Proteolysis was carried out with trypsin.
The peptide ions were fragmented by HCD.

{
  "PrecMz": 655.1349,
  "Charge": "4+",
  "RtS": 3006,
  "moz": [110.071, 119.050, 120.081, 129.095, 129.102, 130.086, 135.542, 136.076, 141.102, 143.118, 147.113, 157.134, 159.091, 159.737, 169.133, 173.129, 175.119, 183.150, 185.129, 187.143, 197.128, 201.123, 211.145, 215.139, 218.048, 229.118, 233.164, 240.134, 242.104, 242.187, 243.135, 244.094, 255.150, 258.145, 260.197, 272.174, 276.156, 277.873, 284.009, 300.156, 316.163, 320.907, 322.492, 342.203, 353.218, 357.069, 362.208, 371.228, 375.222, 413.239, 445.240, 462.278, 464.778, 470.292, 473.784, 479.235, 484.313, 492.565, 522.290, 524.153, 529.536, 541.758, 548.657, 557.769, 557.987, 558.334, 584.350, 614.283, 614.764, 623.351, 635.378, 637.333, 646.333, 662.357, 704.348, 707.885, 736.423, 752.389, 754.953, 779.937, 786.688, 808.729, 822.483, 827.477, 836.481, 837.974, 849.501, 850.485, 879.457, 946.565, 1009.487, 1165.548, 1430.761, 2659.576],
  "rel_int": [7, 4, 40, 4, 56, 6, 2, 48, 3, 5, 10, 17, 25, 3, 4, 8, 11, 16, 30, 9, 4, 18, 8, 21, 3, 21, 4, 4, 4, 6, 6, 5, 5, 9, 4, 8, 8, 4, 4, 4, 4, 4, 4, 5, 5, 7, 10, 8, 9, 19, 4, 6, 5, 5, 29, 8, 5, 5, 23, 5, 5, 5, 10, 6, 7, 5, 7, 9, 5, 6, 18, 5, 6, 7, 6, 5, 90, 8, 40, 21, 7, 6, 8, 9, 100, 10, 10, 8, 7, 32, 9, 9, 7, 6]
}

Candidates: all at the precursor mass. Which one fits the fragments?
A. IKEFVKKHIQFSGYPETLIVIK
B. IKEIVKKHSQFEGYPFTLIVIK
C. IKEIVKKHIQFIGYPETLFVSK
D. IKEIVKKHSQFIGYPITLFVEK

Answer D: IKEIVKKHSQFIGYPITLFVEK. The b and y ion matches total 4 for A, 5 for B, 5 for C and 15 for D.

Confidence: confident
Assignments:
m/z 147.113: y1
m/z 276.156: y2
m/z 375.222: y3
m/z 522.290: y4
m/z 635.378: y5
m/z 736.423: y6
m/z 849.501: y7
m/z 946.565: y8
m/z 473.784: y8^2
m/z 242.187: b2
m/z 371.228: b3
m/z 484.313: b4
m/z 754.953: b13^2
m/z 836.481: b14^2
m/z 557.987: b14^3
m/z 129.102: y1-H2O
m/z 130.086: y1-NH3
m/z 258.145: y2-H2O
m/z 464.778: y8-H2O^2
m/z 353.218: b3-H2O
m/z 827.477: b14-H2O^2
m/z 183.150: int PI-CO
m/z 187.143: int IT-CO
m/z 197.128: int IT-H2O
m/z 201.123: int VE-CO
m/z 211.145: int PI
m/z 215.139: int IT
m/z 229.118: int VE
m/z 243.135: int EI
m/z 342.203: int EIV
m/z 362.208: int TLF
m/z 110.071: imm H
m/z 120.081: imm F
m/z 136.076: imm Y